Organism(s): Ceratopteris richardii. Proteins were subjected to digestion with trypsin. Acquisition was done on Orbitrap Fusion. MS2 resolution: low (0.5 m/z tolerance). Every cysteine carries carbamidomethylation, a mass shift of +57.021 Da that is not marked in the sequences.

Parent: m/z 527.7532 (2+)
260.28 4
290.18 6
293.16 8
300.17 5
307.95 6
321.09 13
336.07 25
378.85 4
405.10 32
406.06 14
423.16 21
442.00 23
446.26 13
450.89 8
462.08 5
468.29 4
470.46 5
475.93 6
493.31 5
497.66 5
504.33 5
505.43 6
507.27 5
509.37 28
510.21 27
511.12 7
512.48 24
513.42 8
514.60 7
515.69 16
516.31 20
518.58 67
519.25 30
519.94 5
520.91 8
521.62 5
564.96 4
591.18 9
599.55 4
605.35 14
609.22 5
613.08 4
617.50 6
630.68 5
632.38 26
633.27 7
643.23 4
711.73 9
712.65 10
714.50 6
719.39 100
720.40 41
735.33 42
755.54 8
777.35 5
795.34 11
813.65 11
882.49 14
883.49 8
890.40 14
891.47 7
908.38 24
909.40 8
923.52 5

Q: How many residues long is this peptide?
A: A total of 8 residues.

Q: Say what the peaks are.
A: 260.28 is y2 +IK, 446.26 is y3 +W, 632.38 is y4 +W, 719.39 is y5 +S, 882.49 is y6 +Y, 442.00 is y6++, 336.07 is b3 +DGY, 423.16 is b4 +S, 609.22 is b5 +W, 795.34 is b6 +W, 908.38 is b7 +I, 405.10 is b4-H2O, 591.18 is b5-H2O, 777.35 is b6-H2O, 890.40 is b7-H2O, 518.58 is prec-H2O++, 633.27 is y4 isotope, 720.40 is y5 isotope, 883.49 is y6 isotope, 891.47 is b7-H2O isotope, 909.40 is b7 isotope

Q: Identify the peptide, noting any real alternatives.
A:
#1 DGYSWWIK - 0.99

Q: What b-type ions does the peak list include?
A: b3, b4, b5, b6 and b7.

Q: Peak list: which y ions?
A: y2, y3, y4, y5 and y6.

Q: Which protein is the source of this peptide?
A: 4-alpha-glucanotransferase (KP509_08G046700, A0A8T2UA62), residues 380 to 387.